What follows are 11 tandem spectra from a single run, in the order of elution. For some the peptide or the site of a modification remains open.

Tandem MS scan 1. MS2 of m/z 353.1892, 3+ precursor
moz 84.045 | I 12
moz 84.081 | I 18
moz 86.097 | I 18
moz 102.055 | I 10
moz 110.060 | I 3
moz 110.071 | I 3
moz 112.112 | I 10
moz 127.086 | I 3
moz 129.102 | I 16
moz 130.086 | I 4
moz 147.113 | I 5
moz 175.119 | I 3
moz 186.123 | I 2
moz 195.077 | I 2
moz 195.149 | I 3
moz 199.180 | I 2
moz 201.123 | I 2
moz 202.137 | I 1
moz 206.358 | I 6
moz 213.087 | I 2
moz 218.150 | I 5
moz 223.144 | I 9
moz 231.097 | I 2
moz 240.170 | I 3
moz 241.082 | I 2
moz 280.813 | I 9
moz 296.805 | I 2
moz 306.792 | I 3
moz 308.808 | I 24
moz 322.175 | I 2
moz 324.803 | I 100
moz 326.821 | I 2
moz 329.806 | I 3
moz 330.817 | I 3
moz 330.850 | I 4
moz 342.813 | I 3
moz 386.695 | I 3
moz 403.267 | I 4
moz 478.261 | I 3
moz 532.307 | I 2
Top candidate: (+26)-QLEEEGKAK
Assignment confidence: likely
Measured neutral mass: 1056.546 Da
Fragment assignments:
  86.097 immonium L/I
  84.081 immonium K-NH3
  129.102 y1-H2O
  84.045 immonium E-H2O
  102.055 immonium E
  147.113 y1
  218.150 y2
  130.086 y1-NH3
  403.267 y4
  127.086 a1
  386.695 y7-H2O^2+
  240.170 a2
  532.307 y5
  322.175 y6-H2O^2+
  201.123 y2-NH3
  202.137 y4^2+

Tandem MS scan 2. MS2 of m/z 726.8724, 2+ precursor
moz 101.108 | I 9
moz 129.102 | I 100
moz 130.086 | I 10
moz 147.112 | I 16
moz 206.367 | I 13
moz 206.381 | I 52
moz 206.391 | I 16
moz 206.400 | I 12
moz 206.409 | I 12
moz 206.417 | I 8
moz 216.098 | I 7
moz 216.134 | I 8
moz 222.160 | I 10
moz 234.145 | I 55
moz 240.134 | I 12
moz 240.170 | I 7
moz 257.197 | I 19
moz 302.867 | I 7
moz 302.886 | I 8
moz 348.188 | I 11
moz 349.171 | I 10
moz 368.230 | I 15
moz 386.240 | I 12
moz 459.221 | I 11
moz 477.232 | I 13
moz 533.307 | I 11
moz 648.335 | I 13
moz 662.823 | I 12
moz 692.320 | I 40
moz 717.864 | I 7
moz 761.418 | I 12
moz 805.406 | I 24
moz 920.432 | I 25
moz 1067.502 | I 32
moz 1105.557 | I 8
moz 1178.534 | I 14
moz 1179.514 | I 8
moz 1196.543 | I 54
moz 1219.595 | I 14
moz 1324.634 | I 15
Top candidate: KKEFDISQQN(deam)SK
Assignment confidence: likely
Other candidates: KKEFDISQQ(deam)NSK [long shot]
Measured neutral mass: 1451.730 Da
Fragment assignments for the leading candidate:
  129.102 y1-H2O
  234.145 y2
  1196.543 y10
  692.320 y6
  1067.502 y9
  920.432 y8
  805.406 y7
  257.197 b2
  147.112 y1
  368.230 b3-H2O
  1324.634 y11
  1219.595 b10
  1178.534 y10-H2O
  477.232 y4
  648.335 b5
  662.823 y11^2+
  386.240 b3
  761.418 b6
  533.307 b4
  459.221 y4-H2O
  130.086 y1-NH3
  349.171 y3
  101.108 a1
  216.134 y2-H2O
  1179.514 y10-NH3
  216.098 int SQ
  717.864 prec-H2O^2+
  240.170 b2-NH3

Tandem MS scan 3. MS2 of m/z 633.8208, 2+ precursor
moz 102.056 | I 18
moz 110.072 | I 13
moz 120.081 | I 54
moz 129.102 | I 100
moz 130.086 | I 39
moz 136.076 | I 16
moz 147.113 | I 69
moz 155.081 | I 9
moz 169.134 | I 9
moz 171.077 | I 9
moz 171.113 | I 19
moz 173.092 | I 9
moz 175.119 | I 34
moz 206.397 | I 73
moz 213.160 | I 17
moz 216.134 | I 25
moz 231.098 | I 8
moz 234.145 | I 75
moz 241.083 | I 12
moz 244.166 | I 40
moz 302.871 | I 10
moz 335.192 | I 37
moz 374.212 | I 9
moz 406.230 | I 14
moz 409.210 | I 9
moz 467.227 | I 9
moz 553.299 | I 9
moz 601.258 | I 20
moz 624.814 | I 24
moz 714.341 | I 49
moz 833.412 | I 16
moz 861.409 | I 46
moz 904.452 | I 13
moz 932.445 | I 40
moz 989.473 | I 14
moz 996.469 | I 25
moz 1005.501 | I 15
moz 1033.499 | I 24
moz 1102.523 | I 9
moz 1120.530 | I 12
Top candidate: (ac)-ASRDEIFATSK
Assignment confidence: likely
Measured neutral mass: 1265.627 Da
Fragment assignments:
  129.102 y1-H2O
  234.145 y2
  147.113 y1
  120.081 immonium F
  714.341 b6
  861.409 b7
  932.445 b8
  130.086 y1-NH3
  335.192 y3
  216.134 y2-H2O
  624.814 prec-H2O^2+
  1033.499 b9
  601.258 b5
  102.056 immonium E
  833.412 a7
  1005.501 a9
  406.230 y4
  904.452 a8
  1120.530 b10
  553.299 y5
  1102.523 b10-H2O
  173.092 a2

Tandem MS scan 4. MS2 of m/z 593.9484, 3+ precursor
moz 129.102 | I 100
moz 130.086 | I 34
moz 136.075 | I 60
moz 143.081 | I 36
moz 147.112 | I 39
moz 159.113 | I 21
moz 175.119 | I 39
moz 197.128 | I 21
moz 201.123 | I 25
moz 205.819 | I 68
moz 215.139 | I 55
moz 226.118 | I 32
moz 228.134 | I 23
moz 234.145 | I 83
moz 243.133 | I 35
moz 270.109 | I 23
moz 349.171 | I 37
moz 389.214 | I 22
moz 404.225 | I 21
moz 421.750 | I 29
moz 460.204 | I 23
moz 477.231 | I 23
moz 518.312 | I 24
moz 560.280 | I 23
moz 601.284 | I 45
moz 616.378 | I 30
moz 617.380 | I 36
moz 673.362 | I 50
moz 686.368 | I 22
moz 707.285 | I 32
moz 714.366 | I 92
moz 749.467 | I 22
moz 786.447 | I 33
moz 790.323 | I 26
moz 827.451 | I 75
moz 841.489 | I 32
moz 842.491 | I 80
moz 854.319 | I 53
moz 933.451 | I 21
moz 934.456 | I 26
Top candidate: KLEDDILVM(ox)DDQN(deam)SK
Assignment confidence: near certain
Mods: oxidation on M9 and deamidation on N13; Precursor error: -0.6 ppm; Matched intensity: 44%; Cleavages seen: 9 of 14; Measured neutral mass: 1778.823 Da
Fragment assignments:
  129.102 y1-H2O
  714.366 b6
  234.145 y2
  827.451 b7
  854.319 y7
  601.284 b5
  147.112 y1
  349.171 y3
  130.086 y1-NH3
  707.285 y6
  790.323 y7-CH4SO
  460.204 y4-NH3
  477.231 y4
  686.368 a6

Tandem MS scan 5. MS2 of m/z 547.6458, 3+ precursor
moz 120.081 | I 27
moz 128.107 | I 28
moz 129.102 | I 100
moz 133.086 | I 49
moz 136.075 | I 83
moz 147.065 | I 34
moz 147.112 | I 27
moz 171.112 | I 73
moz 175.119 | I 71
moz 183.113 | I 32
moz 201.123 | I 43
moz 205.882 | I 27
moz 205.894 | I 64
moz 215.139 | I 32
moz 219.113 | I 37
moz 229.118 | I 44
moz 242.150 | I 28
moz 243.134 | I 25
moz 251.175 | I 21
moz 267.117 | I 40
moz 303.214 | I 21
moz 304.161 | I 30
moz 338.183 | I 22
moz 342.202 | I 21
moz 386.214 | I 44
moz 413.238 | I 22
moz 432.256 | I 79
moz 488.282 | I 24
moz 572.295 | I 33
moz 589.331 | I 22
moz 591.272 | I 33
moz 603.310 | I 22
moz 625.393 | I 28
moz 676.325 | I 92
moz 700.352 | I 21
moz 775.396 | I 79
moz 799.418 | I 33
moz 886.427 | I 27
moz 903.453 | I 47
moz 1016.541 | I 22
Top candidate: (ac)-LKEVLLQVEDERK
Assignment confidence: very likely
Mods: acetylation on the N-terminus; Precursor error: +0.7 ppm; Matched intensity: 37%; Cleavages seen: 8 of 12; Measured neutral mass: 1639.916 Da
Fragment assignments:
  129.102 y1-H2O
  676.325 y5
  432.256 y3
  775.396 y6
  903.453 y7
  625.393 b5
  128.107 a1
  147.112 y1
  886.427 y7-NH3
  413.238 b3
  1016.541 y8
  303.214 y2
  342.202 int EVL

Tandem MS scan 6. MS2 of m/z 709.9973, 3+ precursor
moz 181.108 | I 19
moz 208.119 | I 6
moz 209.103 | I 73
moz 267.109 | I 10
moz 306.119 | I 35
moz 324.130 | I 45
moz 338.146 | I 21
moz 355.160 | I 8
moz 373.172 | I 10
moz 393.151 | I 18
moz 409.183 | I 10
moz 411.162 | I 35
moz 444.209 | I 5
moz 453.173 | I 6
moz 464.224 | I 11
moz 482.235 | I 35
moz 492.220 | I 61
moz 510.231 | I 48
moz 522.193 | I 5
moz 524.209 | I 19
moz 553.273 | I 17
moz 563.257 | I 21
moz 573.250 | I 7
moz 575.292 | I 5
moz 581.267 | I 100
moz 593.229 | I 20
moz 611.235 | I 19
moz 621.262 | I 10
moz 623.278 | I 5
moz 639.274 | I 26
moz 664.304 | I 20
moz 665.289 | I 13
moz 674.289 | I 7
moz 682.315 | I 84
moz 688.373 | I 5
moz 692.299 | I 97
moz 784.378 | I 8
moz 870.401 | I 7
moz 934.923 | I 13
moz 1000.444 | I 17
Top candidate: KMEGDLNEMEIQLSQANR plus a sodium ion in place of a proton (+21.982 Da), site not determined
Assignment confidence: toss-up
Measured neutral mass: 2126.970 Da
Fragment assignments:
  1000.444 y17^2+
  934.923 y16^2+
  784.378 y13^2+
  870.401 y15^2+
  688.373 y6
  575.292 y5

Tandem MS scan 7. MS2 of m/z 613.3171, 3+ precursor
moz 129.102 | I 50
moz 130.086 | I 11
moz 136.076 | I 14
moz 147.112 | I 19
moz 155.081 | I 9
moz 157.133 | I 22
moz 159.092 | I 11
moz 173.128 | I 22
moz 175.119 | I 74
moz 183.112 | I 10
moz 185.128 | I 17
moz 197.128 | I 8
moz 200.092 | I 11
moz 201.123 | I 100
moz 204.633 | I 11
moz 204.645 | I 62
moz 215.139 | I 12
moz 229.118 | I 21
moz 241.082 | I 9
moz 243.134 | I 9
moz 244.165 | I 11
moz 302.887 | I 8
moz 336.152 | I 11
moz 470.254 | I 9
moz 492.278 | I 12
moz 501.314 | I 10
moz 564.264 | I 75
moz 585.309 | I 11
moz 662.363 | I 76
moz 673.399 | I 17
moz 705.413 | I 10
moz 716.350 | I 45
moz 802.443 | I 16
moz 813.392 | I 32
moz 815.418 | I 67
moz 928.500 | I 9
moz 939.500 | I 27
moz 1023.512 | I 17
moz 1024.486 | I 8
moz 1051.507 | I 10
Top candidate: no reliable match
Measured neutral mass: 1836.929 Da

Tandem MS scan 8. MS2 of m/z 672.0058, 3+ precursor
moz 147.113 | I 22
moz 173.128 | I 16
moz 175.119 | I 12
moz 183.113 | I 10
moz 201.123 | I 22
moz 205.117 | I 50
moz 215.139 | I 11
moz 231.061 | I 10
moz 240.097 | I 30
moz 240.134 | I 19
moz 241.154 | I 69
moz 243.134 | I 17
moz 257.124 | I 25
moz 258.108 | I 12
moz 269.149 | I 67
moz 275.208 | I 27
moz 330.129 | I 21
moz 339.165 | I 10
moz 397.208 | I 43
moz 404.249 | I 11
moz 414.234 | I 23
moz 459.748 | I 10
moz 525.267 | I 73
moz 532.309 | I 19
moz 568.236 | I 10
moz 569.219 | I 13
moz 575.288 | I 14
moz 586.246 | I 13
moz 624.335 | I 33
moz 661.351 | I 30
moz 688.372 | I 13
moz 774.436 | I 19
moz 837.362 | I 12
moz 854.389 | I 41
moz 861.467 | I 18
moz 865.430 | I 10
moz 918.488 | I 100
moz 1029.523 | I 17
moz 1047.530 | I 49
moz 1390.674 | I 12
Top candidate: (+26)-LEQQVDDLEGSLEQEKK
Assignment confidence: very likely
Mods: an acetaldehyde adduct on the N-terminus; Precursor error: +2.6 ppm; Matched intensity: 82%; Cleavages seen: 14 of 16; Measured neutral mass: 2012.996 Da
Fragment assignments:
  918.488 y8
  525.267 b4
  241.154 a2
  269.149 b2
  1047.530 y9
  397.208 b3
  854.389 b7
  624.335 b5
  240.097 int EQ-H2O
  661.351 y5
  275.208 y2
  257.124 int QQ
  147.113 y1
  201.123 int SL
  330.129 int VDD
  774.436 y6
  532.309 y4
  861.467 y7
  243.134 int LE
  1029.523 y9-H2O
  173.128 int SL-CO
  1390.674 y12
  837.362 b7-NH3
  258.108 int EQ
  404.249 y3
  215.139 int LE-CO
  231.061 int DD
  183.113 int SL-H2O
  459.748 y8^2+

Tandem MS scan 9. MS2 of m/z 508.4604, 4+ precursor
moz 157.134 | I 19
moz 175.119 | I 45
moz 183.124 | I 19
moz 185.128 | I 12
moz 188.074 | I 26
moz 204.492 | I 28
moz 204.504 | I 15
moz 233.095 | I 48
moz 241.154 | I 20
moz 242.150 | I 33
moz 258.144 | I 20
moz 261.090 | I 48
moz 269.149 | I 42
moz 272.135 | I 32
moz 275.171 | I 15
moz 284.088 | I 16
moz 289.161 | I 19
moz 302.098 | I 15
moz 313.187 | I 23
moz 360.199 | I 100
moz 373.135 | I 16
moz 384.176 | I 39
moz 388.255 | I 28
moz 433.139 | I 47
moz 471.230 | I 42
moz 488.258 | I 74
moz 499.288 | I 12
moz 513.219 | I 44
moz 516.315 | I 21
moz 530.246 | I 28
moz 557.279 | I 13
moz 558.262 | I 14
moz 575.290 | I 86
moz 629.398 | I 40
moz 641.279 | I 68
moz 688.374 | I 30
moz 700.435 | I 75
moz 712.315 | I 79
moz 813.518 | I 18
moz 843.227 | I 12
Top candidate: MEGDLNEMEIQLSQANR with an iron(III) ion in place of three protons (+52.911 Da) (unlocalised)
Assignment confidence: very likely
Measured neutral mass: 2029.812 Da
Fragment assignments:
  360.199 y3
  575.290 y5
  488.258 y4
  233.095 a2
  261.090 b2
  433.139 b4
  175.119 y1
  471.230 y4-NH3
  242.150 int IQ
  272.135 y2-NH3
  688.374 y6
  289.161 y2
  284.088 int EGD-H2O
  302.098 int EGD
  558.262 y5-NH3
  557.279 y5-H2O

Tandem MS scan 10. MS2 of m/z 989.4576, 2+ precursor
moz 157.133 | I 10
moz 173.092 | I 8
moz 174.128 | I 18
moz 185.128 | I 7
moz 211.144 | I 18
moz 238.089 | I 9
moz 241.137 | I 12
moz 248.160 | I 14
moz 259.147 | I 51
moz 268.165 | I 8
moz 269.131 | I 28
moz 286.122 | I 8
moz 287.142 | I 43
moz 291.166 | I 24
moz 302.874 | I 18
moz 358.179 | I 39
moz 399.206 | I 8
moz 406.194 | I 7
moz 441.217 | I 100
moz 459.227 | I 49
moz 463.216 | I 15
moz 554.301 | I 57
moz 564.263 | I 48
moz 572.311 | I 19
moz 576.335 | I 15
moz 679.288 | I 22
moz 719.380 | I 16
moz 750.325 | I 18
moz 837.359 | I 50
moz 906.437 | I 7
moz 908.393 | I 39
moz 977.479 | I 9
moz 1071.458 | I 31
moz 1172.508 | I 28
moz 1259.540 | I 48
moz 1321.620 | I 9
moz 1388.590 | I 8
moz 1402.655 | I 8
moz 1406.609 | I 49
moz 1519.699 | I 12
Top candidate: (ac)-LMATLFSTYASADTGDSGK
Assignment confidence: very likely
Mods: acetylation on the N-terminus; Precursor error: -1.6 ppm; Matched intensity: 82%; Cleavages seen: 15 of 18; Measured neutral mass: 1976.901 Da
Fragment assignments:
  441.217 b4-H2O
  554.301 b5-H2O
  259.147 a2
  837.359 y9
  1406.609 y14
  459.227 b4
  1259.540 y13
  564.263 y6
  287.142 b2
  358.179 b3
  908.393 y10
  1071.458 y11
  1172.508 y12
  269.131 b2-H2O
  291.166 y3
  679.288 y7
  572.311 b5
  750.325 y8
  719.380 b6
  463.216 y5
  1519.699 y15
  173.092 int AT
  1388.590 y14-H2O
  406.194 y4

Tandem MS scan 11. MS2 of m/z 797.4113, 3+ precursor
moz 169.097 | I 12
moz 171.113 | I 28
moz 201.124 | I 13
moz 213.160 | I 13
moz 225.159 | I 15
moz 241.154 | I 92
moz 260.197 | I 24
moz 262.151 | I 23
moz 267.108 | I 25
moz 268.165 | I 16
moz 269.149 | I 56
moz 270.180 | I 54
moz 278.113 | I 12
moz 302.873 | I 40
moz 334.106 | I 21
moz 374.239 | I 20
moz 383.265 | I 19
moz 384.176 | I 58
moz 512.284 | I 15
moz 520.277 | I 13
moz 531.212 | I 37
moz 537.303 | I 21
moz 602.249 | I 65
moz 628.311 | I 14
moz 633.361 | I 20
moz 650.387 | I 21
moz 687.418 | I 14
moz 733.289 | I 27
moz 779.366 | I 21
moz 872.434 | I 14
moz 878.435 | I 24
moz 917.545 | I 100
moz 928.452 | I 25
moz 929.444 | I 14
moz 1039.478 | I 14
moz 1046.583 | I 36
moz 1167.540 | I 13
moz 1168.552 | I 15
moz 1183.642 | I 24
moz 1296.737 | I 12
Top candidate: (+26)-IEDM(ox)AMLTFLHEPAVLYNLK
Assignment confidence: very likely
Mods: an acetaldehyde adduct on the N-terminus and oxidation on M4; Precursor error: +2.5 ppm; Matched intensity: 69%; Cleavages seen: 13 of 19; Measured neutral mass: 2389.212 Da
Fragment assignments:
  917.545 y8
  241.154 a2
  602.249 b5
  384.176 b3
  269.149 b2
  531.212 b4
  1046.583 y9
  171.113 int AV
  733.289 b6
  267.108 int HE
  1183.642 y10
  260.197 y2
  537.303 y4
  334.106 int DM(ox)A
  650.387 y5
  374.239 y3
  633.361 y5-NH3
  268.165 int PAV
  213.160 int VL
  520.277 y4-NH3
  278.113 int YN
  169.097 int PA
  1296.737 y11

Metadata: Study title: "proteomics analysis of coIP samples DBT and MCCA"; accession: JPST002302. Species: Mus musculus. Sample conditions: genotype: wild type; treatment: IgG control pull-down. Digestion was done with trypsin. The instrument was Q Exactive, and the fragmentation method was HCD.